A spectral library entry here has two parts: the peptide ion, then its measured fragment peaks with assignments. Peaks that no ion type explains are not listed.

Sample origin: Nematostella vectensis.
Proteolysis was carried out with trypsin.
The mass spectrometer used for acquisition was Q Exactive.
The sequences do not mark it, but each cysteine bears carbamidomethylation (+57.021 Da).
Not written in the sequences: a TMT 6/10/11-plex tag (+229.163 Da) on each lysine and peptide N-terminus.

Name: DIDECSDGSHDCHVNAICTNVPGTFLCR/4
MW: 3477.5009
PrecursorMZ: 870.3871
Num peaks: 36
110.071 17 imm H
155.081 6 internal PG
175.119 10 y1
186.087 4 internal NA
216.098 7 internal TN
256.129 5 internal PGT
262.085 7 internal CT
335.149 4 y2
345.196 6 b1
358.117 4 internal CTN-H2O
376.128 10 internal CTN
448.233 5 y3
573.307 13 b3
595.301 5 y4
696.347 5 y5
702.348 6 b4
753.369 13 y6
832.412 7 y7-H2O
833.396 4 y7-NH3
850.422 100 y7
949.490 4 y8
1324.611 4 y11
1460.576 9 b11
1620.606 9 b12
1729.670 22 a13
1757.665 26 b13
1828.739 7 a14
1856.733 12 b14
1942.781 6 a15
1952.766 5 b15-H2O
1970.777 61 b15
2013.817 4 a16
2023.801 5 b16-H2O
2041.812 58 b16
2126.900 6 a17
2154.897 10 b17
ID confidence: 99%

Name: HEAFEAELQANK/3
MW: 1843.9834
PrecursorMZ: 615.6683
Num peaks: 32
101.071 16 imm Q
102.055 35 imm E
120.080 45 imm F
183.076 10 internal EA-H2O
201.086 21 internal EA
230.169 57 whole tag
242.149 12 internal LQ
277.117 8 internal FE
348.154 10 internal EAF
367.227 18 b1
376.274 34 y1
468.274 5 a2
473.290 9 y2-NH3
490.316 59 y2
496.270 38 b2
539.311 7 a3
544.326 4 y3-NH3
561.353 78 y3
567.306 83 b3
671.401 18 y4-H2O
672.384 22 y4-NH3
686.379 25 a4
689.411 32 y4
714.374 45 b4
802.495 8 y5
815.421 19 a5
843.416 100 b5
896.442 5 b6-H2O
914.452 71 b6
1015.499 10 a7
1043.495 47 b7
1156.579 5 b8
ID confidence: 99%

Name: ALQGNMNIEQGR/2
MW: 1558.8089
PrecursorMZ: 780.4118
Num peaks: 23
112.087 10 imm R-NH3
158.092 13 y1-NH3
175.118 31 y1
230.169 100 whole tag
232.140 9 y2
273.211 29 a1
301.206 68 b1
360.198 36 y3
386.295 14 a2
414.290 34 b2
489.239 9 y4
542.348 27 b3
599.370 9 b4
713.412 27 b5
771.896 31 parent-NH3^2
844.450 16 b6
958.495 37 b7
1018.469 32 y9
1071.577 10 b8
1129.500 12 y10-NH3
1146.528 25 y10
1200.621 17 b9
1259.613 33 y11
ID confidence: 99%

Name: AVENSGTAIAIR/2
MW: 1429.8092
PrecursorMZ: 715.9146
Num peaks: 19
158.092 15 y1-NH3
175.118 91 y1
230.170 100 whole tag
271.175 12 y2-NH3
273.212 28 a1
301.206 53 b1
342.213 10 y3-NH3
372.279 13 a2
400.275 29 b2
529.318 21 b3
643.360 13 b4
788.462 11 y8
888.461 15 b7
902.503 22 y9
959.498 49 b8
1031.545 29 y10
1072.581 20 b9
1130.615 29 y11
1143.623 20 b10
ID confidence: 99%